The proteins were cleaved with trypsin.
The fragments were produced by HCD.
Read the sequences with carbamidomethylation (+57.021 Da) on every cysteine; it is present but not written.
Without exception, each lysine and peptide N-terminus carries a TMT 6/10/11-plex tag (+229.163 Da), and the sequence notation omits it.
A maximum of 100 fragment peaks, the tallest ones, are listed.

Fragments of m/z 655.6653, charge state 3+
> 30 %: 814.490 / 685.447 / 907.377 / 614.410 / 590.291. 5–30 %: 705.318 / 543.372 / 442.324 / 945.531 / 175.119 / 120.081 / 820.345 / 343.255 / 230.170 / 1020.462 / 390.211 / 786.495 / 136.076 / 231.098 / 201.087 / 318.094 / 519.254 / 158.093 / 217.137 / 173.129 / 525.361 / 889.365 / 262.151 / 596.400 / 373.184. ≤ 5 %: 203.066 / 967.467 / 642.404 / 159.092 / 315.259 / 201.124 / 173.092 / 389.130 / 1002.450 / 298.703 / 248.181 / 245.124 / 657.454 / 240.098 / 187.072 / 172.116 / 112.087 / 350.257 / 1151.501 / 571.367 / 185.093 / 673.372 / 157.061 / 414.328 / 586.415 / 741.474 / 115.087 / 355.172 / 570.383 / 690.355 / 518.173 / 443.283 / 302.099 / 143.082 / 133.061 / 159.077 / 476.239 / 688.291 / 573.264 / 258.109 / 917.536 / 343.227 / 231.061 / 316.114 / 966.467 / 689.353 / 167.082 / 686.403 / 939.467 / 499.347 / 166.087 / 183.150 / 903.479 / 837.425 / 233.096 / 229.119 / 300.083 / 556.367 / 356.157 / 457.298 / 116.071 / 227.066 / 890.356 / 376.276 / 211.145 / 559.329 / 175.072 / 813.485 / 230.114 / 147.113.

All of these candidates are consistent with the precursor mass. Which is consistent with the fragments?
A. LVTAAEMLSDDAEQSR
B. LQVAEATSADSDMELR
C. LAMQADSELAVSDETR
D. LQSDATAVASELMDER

Which one? A, LVTAAEMLSDDAEQSR. Totals of matched b and y ions: 17 for A, 3 for B, 2 for C and 3 for D.

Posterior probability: 0.99
Annotated peaks: 112.087 -> imm R-NH3, 115.087 -> internal AA-CO, 143.082 -> internal AA, 158.093 -> y1-NH3, 159.077 -> internal DA-CO, 173.092 -> internal TA, 173.129 -> internal VT-CO, 175.072 -> internal SD-CO, 175.119 -> y1, 187.072 -> internal DA, 201.087 -> internal AE, 201.124 -> internal VT, 203.066 -> internal SD, 230.114 -> internal EQ-CO, 230.170 -> intact tag, 231.061 -> internal DD, 240.098 -> internal EQ-H2O, 245.124 -> y2-NH3, 258.109 -> internal EQ, 262.151 -> y2, 300.083 -> internal SDD-H2O, 302.099 -> internal DDA, 315.259 -> a1, 316.114 -> internal DAE, 318.094 -> internal SDD, 343.255 -> b1, 373.184 -> y3-NH3, 389.130 -> internal SDDA, 390.211 -> y3, 414.328 -> a2, 442.324 -> b2, 519.254 -> y4, 525.361 -> b3-H2O, 543.372 -> b3, 573.264 -> y5-NH3, 586.415 -> a4, 590.291 -> y5, 596.400 -> b4-H2O, 614.410 -> b4, 657.454 -> a5, 685.447 -> b5, 688.291 -> y6-NH3, 705.318 -> y6, 786.495 -> a6, 814.490 -> b6, 820.345 -> y7, 889.365 -> y8-H2O, 890.356 -> y8-NH3, 907.377 -> y8, 917.536 -> a7, 945.531 -> b7, 1002.450 -> y9-H2O, 1020.462 -> y9, 1151.501 -> y10